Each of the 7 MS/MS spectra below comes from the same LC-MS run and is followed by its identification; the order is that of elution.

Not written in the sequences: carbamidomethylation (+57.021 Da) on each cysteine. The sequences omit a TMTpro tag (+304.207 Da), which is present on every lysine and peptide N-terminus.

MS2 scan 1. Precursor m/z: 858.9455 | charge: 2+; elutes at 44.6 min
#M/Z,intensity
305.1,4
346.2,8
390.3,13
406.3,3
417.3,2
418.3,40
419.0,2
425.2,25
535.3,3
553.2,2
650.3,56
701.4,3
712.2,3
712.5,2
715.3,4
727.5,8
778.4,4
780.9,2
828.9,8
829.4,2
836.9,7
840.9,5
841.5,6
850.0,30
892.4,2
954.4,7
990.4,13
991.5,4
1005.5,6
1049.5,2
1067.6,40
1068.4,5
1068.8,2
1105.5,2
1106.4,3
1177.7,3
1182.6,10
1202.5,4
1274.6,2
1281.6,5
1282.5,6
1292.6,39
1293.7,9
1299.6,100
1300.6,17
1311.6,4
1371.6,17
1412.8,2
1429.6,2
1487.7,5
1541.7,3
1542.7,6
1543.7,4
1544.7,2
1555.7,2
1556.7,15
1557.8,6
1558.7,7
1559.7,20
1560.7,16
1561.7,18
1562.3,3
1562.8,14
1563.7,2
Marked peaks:
- b1, 406.3
- y3, 425.2
- b2, 535.3
- b3, 650.3
- y6, 712.2
- b11^2, 715.3
- b5, 778.4
- prec-H2O^2, 850.0
- b6, 892.4
- b7, 1005.5
- y10-H2O, 1049.5
- y10, 1067.6
- y10 13C, 1068.4
- b8, 1106.4
- b9, 1177.7
- y11, 1182.6
- b10-H2O, 1274.6
- b10, 1292.6
- b10 13C, 1293.7
- y12, 1311.6
- b11-NH3, 1412.8
- b11, 1429.6
- b12, 1542.7
- b12 13C, 1543.7
Rank 1: TEDGANITADHIR
Assignment confidence: very high
Other possibilities: none close

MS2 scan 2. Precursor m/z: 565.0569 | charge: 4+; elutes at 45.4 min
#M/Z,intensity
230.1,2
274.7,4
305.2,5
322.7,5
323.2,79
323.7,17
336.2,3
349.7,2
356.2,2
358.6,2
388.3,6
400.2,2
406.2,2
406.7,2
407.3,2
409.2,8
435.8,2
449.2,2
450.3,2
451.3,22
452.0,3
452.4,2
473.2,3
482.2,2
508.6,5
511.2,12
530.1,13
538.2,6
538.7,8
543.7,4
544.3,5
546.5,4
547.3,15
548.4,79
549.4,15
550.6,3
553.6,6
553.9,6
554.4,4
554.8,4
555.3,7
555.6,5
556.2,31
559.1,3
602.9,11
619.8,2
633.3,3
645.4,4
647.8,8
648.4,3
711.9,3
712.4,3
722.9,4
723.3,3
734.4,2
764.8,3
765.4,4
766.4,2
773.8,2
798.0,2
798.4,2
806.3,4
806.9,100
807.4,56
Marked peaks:
- y3^2, 323.2
- y1, 451.3
- b8^2, 511.2
- y2, 548.4
- y2 13C, 549.4
- b4, 633.3
- y3, 645.4
- y11^2, 711.9
- b5, 734.4
- b14^2, 806.9
Rank 1: DGGVTTQGEGHTPAPPK
Assignment confidence: very high
Other possibilities: none close

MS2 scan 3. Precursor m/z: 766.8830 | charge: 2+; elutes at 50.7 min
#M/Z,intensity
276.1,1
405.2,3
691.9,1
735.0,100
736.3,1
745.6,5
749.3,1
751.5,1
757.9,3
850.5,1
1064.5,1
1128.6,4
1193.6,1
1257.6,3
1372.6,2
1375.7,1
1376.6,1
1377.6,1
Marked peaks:
- y2, 276.1
- y3, 405.2
- b4, 751.5
- prec-H2O^2, 757.9
- b5, 850.5
- b7, 1128.6
- b8, 1257.6
Rank 1: GM(+15.99)EIVYDETR
Assignment confidence: high
Other possibilities: none close

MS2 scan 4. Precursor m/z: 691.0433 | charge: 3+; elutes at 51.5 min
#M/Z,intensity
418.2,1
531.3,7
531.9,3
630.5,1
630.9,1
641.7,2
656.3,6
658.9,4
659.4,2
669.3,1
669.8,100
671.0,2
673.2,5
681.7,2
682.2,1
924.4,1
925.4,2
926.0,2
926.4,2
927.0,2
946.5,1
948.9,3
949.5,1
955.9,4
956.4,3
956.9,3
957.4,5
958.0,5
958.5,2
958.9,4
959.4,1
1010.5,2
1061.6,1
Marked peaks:
- y6^2, 531.3
- b11^2, 948.9
- y6, 1061.6
Rank 1: M(+15.99)CAVVEPEKVER
Assignment confidence: high
Other possibilities: none close

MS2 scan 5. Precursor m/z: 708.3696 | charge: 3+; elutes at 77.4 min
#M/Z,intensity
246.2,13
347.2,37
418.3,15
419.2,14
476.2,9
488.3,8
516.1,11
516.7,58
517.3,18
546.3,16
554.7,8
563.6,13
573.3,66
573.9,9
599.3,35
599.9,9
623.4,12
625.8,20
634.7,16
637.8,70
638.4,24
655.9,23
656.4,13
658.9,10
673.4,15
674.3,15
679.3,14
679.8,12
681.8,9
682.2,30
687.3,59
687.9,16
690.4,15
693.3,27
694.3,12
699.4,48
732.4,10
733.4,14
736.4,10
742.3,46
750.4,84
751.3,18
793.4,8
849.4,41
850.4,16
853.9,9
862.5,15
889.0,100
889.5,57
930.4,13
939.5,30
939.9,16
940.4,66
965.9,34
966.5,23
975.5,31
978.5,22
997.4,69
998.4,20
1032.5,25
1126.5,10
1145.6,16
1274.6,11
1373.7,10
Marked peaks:
- y2, 246.2
- y3, 347.2
- y4, 418.3
- y5, 546.3
- b8^2, 573.3
- b9^2, 637.8
- b10^2, 687.3
- y6, 693.3
- y6 13C, 694.3
- y7-H2O, 732.4
- b4, 733.4
- y7, 750.4
- y7 13C, 751.3
- y8, 849.4
- y8 13C, 850.4
- b13^2, 853.9
- b5, 862.5
- b14^2, 889.0
- b15^2, 939.5
- b16-H2O^2, 965.9
- b6, 975.5
- y9, 978.5
- b7, 1032.5
- b8, 1145.6
- b9, 1274.6
- b10 or y13-NH3, 1373.7
Rank 1: EAVEELGLEVGM(+15.99)QATAR
Assignment confidence: very high
Other possibilities: none close

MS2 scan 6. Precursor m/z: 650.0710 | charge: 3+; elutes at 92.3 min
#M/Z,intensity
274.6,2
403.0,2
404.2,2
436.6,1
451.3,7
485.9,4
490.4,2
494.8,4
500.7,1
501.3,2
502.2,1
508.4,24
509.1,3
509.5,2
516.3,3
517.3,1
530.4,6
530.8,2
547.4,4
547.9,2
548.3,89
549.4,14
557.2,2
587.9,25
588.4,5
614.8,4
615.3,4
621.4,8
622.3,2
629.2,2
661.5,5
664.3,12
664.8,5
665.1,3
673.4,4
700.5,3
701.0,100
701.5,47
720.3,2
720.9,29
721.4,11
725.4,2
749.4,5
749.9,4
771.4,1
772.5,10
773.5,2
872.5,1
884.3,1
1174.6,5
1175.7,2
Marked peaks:
- y1, 451.3
- b7-H2O^2, 485.9
- b7^2, 494.8
- y2, 548.3
- y2 13C, 549.4
- b9^2, 587.9
- y3, 661.5
- b4, 673.4
- b11^2, 701.0
- b12^2, 749.4
- b5, 772.5
- b5 13C, 773.5
- b9, 1174.6
- b9 13C, 1175.7
Rank 1: VIGVVSEADLLPK
Assignment confidence: very high
Other possibilities: none close

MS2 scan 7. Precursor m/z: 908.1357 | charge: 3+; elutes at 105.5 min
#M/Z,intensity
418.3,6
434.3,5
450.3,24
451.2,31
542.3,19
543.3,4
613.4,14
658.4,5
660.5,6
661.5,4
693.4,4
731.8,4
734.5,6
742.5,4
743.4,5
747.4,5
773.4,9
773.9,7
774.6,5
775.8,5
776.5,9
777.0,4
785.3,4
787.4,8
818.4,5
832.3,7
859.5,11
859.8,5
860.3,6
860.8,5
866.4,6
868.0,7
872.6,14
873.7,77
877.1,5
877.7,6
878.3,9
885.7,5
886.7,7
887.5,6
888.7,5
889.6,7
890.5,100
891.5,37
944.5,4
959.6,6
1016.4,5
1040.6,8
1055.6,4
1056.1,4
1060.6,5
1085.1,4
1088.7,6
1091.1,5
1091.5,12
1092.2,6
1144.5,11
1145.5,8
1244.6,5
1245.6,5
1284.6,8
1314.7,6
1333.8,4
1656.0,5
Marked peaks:
- b1, 418.3
- y10-H2O^2 or y15^3, 613.4
- y5, 658.4
- b3, 660.5
- b4, 773.4
- y6, 787.4
- b5, 886.7
- y9, 1144.5
- y9 13C, 1145.5
- b9-H2O, 1314.7
Rank 1: IELLLDDESFVELDEFAQHR
Assignment confidence: high
Other possibilities: none close

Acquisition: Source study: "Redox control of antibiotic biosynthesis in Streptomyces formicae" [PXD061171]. Organism of origin: Streptomyces formicae. The peptides come from proteins digested with trypsin. Peptides were fragmented with CID and the spectra were recorded on Orbitrap Eclipse. MS2 resolution: low (0.5 m/z tolerance).